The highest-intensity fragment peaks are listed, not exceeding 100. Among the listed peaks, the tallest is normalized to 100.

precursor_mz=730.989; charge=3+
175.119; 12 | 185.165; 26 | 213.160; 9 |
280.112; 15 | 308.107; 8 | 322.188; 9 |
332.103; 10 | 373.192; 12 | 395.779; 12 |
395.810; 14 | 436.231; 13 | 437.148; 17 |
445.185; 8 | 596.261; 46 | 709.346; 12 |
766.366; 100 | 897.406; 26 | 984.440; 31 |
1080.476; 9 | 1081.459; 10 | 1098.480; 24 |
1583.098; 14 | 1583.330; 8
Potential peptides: {"LVC(+57.02)FEC(+57.02)GNLNSMGIC(+57.02)NFR": "very strong, 99%"}
Elemental formula: C91H143N27O28S4 | Cleavages seen: 11 of 17 | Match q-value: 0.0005 | Protein match: Urinary protein 4 (LOC100360095, D3ZIF6) | Residues: 22-39 | Organism: Rattus norvegicus | Specificity: one end was not made by the enzyme | Order not fixed by the main ion series: L1-V2, F4-L9
Fragment annotation: y1 (175.12) | a2 (185.17) | b2 (213.16) | int C(+57.02)F-CO (280.11) | int C(+57.02)F (308.11) | y2 (322.19) | int C(+57.02)GN (332.10) | b3 (373.19) | y3 (436.23) | int C(+57.02)FE (437.15) | int C(+57.02)GNL (445.19) | y4 (596.26) | y5 (709.35) | y6 (766.37) | y7 (897.41) | y8 (984.44) | y9-H2O (1080.48) | y9-NH3 (1081.46) | y9 (1098.48)

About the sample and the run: Species of origin: Rattus norvegicus. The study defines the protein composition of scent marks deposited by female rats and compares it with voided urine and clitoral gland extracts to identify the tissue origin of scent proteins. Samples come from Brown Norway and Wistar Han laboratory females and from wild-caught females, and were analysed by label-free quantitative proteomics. Digested with trypsin.